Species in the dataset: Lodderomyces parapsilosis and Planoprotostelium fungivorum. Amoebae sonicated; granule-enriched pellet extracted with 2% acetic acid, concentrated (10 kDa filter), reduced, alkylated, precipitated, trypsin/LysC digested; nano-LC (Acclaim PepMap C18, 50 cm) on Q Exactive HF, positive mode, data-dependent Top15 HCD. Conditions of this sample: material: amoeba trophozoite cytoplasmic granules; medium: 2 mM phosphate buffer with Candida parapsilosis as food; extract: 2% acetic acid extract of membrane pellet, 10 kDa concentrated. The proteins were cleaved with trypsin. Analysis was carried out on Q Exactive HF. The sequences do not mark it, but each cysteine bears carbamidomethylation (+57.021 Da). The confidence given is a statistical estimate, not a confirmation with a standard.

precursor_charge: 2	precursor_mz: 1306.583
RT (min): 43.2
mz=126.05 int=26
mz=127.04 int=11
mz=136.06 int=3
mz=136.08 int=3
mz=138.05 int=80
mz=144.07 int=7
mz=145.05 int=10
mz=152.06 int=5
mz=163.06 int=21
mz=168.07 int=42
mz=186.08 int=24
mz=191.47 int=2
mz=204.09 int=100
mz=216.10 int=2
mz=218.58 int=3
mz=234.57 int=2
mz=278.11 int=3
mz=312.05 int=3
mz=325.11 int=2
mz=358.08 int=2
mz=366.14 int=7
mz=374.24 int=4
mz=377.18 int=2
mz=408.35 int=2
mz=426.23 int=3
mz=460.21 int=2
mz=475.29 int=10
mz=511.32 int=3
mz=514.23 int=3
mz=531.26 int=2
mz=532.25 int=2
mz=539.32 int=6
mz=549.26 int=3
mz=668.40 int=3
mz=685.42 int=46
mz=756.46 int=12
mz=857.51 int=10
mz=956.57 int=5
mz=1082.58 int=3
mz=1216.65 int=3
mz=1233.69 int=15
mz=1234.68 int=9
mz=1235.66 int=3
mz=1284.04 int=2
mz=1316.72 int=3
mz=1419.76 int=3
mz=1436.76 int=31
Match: YN[Glycan:HexNAc2Hex6]VTAPITNLK
Est. probability: 90%
Molecular formula: C108H178N16O57
Intensity explained: 78%
Source protein: Peptidase S53 domain-containing protein (PROFUN_00982, A0A2P6N4C6)
Residues: 215-225
Observed mass: 2611.151 Da
Annotated peaks: [(136.08, "immonium Y"), (138.05, "oxonium HexNAc fragment"), (144.07, "oxonium HexNAc fragment"), (168.07, "oxonium HexNAc-2H2O"), (186.08, "oxonium HexNAc-H2O"), (204.09, "oxonium HexNAc"), (216.10, "int(TN)"), (278.11, "b2"), (366.14, "oxonium HexHexNAc"), (374.24, "y3"), (377.18, "b3"), (426.23, "int(PITN)"), (460.21, "b4-H2O"), (475.29, "y4"), (531.26, "b5-H2O"), (532.25, "b5-NH3"), (539.32, "int(PITNL)"), (549.26, "b5"), (668.40, "y6-NH3"), (685.42, "y6"), (756.46, "y7"), (857.51, "y8"), (956.57, "y9"), (1233.69, "Y0"), (1436.76, "Y1")]